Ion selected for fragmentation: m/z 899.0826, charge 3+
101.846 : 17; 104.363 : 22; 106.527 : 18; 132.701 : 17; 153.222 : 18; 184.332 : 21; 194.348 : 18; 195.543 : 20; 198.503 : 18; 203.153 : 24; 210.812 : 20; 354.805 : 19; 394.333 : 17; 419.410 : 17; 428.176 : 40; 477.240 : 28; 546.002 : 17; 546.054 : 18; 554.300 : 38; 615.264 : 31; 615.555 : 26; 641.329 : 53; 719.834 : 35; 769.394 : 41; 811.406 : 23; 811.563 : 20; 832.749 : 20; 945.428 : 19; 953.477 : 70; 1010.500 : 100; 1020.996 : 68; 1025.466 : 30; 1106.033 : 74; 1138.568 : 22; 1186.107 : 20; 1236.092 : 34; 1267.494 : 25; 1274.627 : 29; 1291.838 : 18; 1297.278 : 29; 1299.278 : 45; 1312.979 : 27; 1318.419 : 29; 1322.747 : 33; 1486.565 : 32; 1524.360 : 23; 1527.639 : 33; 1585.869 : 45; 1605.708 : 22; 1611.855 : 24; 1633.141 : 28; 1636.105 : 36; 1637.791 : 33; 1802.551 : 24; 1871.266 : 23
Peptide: GFSGLQGPP[+15.9949]GSP[+15.9949]GSP[+15.9949]GEQGPSGASGPAGPR - 30%; or another sequence or form - 70%
Neutral mass: 2694.226 Da
Interpreted peaks: y6 at 554.300 | y7 at 641.329 | y9 at 769.394 | y11 at 953.477 | y11²⁺ at 477.240 | y12 at 1010.500 | y13 at 1138.568 | internal P[+15.9949]GEQ at 428.176

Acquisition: Protein digestion was performed with trypsin. Instrument | LTQ Orbitrap Velos.